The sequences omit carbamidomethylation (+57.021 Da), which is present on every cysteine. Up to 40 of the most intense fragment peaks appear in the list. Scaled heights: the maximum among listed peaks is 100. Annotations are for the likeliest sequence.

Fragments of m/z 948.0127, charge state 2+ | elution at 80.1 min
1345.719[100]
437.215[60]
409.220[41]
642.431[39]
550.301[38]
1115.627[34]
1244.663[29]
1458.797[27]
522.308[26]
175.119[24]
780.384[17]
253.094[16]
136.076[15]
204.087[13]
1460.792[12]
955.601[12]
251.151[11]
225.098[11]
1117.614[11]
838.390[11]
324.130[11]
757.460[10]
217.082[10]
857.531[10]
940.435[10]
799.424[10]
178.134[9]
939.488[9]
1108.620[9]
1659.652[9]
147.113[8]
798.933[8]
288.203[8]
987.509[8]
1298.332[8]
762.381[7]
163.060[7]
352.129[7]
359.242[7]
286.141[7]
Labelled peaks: y12 1345.719 | b4 437.215 | a4 409.220 | y6 642.431 | b5 550.301 | y10 1115.627 | y11 1244.663 | y13 1458.797 | a5 522.308 | y1 175.119 | b7 780.384 | internal-DH 253.094 | y9 955.601 | internal-HI 251.151 | internal-DH-CO 225.098 | internal-ADH 324.130 | y7 757.460 | b8 940.435 | p-NH3 2+ 939.488 | y2 288.203 | b7-H2O 762.381 | y3 359.242 | internal-VDA 286.141
Best candidate: LADHITECVVDAVLAIR
Estimated confidence: confident
Formula: C82H139N23O26S; Share of listed intensity explained: 77%; Backbone bonds with an ion: 10 of 16; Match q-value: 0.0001

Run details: Digest: trypsin. Peptide fragmentation: HCD.